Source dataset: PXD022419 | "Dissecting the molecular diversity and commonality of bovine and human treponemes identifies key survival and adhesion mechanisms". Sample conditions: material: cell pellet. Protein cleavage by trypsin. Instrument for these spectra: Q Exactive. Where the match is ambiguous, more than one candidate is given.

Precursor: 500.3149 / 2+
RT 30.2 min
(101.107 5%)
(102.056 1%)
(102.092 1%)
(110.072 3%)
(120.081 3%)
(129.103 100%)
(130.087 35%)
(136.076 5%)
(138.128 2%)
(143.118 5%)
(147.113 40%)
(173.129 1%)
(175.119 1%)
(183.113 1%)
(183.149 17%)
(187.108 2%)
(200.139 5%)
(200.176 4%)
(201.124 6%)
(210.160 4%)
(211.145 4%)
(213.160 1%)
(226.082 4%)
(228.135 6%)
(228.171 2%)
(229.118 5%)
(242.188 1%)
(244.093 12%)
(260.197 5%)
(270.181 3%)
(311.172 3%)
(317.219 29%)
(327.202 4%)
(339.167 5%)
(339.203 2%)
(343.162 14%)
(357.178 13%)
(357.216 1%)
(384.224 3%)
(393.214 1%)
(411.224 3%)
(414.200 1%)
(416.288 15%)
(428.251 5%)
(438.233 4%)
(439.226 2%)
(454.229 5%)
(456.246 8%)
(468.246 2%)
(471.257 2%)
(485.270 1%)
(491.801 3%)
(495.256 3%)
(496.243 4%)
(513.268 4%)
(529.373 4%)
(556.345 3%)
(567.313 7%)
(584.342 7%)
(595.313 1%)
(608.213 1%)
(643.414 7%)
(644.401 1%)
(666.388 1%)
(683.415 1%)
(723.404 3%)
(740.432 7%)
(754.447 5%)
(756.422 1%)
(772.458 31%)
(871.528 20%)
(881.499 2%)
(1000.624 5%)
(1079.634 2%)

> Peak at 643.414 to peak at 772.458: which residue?
The observed gap, 129.044, agrees with the residue mass of glutamate (E), 129.043.

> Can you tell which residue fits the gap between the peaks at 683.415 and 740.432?
Observed 57.017, residue mass 57.021, matched to glycine (G).

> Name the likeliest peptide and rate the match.
KVENLVGIK
Estimated confidence: 0.99

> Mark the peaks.
101.107 is a1, 102.056 is Imm-E, 129.103 is y1-H2O, 130.087 is y1-NH3, 147.113 is y1, 200.139 is int. NL-CO, 200.176 is a2, 201.124 is int. VE-CO, 210.160 is b2-H2O, 211.145 is b2-NH3, 213.160 is int. LV, 226.082 is int. EN-H2O, 228.135 is int. NL, 228.171 is b2, 229.118 is int. VE, 242.188 is y2-H2O, 244.093 is int. EN, 260.197 is y2, 270.181 is int. LVG, 317.219 is y3, 327.202 is int. NLV, 339.167 is int. ENL-H2O, 339.203 is b3-H2O, 343.162 is int. VEN, 357.178 is int. ENL, 357.216 is b3, 384.224 is int. NLVG, 416.288 is y4, 454.229 is b4-NH3, 456.246 is int. VENL, 471.257 is b4, 491.801 is parent-NH3^2+, 529.373 is y5, 556.345 is a5, 567.313 is b5-NH3, 584.342 is b5, 643.414 is y6, 666.388 is b6-NH3, 683.415 is b6, 723.404 is b7-NH3, 740.432 is b7, 754.447 is y7-H2O, 772.458 is y7, 871.528 is y8

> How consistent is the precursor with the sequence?
Theory gives m/z 500.3135; the error is then +2.8 ppm.